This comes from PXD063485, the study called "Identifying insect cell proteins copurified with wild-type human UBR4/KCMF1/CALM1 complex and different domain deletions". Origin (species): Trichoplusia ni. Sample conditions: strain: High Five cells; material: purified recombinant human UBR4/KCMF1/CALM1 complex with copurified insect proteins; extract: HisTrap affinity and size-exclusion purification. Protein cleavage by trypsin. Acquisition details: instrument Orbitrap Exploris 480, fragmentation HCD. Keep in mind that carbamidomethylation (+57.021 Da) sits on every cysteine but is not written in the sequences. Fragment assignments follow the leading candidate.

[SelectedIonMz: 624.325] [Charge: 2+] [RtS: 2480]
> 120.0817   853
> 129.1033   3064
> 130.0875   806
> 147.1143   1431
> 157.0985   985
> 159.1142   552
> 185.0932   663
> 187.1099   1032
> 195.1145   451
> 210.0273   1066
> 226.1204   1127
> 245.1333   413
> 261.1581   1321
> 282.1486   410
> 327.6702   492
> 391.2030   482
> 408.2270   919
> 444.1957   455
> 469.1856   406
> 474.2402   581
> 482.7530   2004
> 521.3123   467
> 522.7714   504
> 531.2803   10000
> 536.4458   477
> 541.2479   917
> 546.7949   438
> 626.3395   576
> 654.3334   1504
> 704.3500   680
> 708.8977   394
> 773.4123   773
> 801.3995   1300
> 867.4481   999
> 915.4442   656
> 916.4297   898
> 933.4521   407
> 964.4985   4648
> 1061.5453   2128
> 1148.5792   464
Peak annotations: 147.1143 [y1] | 261.1581 [y2] | 408.2270 [y3] | 521.3123 [y4] | 867.4481 [y7] | 964.4985 [y8] | 482.7530 [y8++] | 1061.5453 [y9] | 531.2803 [y9++] | 1148.5792 [y10] | 187.1099 [b2] | 129.1033 [y1-H2O] | 130.0875 [y1-NH3] | 391.2030 [y3-NH3] | 474.2402 [y8-NH3++] | 522.7714 [y9-NH3++] | 159.1142 [a2] | 157.0985 [int(SP-CO)] | 185.0932 [int(SP)] | 195.1145 [int(PP)] | 245.1333 [int(ML)] | 282.1486 [int(SPP)] | 444.1957 [int(PSQM)] | 541.2479 [int(PPSQM)] | 654.3334 [int(PPSQML)] | 704.3500 [int(PSQMLF)] | 120.0817 [Imm-F]
Match: VSPPSQMLFNK, probability 99%
Formula: C56H90N14O16S | Explained intensity: 81% | Cleavages seen: 8 of 10 | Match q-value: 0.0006 | From protein: Elongin-B (LOC113493415, A0A7E5VFX1)